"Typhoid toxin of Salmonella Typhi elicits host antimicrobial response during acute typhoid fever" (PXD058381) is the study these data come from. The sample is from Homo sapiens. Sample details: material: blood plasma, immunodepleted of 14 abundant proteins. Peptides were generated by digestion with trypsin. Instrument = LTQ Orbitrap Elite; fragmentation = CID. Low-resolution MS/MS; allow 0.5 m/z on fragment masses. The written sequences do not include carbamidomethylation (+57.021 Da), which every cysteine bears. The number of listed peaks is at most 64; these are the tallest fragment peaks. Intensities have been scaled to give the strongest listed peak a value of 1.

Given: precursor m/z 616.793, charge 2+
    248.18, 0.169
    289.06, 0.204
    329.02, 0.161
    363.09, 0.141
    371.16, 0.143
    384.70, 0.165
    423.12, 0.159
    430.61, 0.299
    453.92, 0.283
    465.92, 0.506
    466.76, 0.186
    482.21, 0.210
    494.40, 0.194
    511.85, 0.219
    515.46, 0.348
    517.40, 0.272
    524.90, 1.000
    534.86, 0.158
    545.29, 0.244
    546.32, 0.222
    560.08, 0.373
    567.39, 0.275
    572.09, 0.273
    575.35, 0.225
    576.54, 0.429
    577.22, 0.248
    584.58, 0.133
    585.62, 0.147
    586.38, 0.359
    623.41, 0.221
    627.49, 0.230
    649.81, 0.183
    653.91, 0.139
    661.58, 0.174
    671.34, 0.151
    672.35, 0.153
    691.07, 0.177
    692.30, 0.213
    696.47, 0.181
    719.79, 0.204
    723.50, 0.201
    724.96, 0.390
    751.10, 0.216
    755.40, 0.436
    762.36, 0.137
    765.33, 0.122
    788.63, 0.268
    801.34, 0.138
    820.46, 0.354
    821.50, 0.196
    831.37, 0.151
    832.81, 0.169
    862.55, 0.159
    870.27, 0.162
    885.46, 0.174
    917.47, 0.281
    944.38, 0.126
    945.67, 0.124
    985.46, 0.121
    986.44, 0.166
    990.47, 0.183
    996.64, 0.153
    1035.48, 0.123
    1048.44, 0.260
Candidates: {"ALMGHLSCDTK": "confident, 99%"}
Mods: only the fixed ones; Chemical formula: C50H85N15O17S2; Share of listed intensity explained: 19%; Backbone bonds with an ion: 6 of 10; Source protein: Apolipoprotein B-100 (APOB, P04114); Neutral mass: 1231.571 Da; Cleavage: one end was not made by the enzyme; Residues whose order the peaks leave open: A1-L2, G4-H5, S7-C8, T10-K11
Peak identities: y2 at 248.18, y3 at 363.09, y6 at 723.50, y8 at 917.47, y9 at 1048.44, y9^2 at 524.90, b6 at 623.41, b8 at 870.27, b9 at 985.46, b7-H2O at 692.30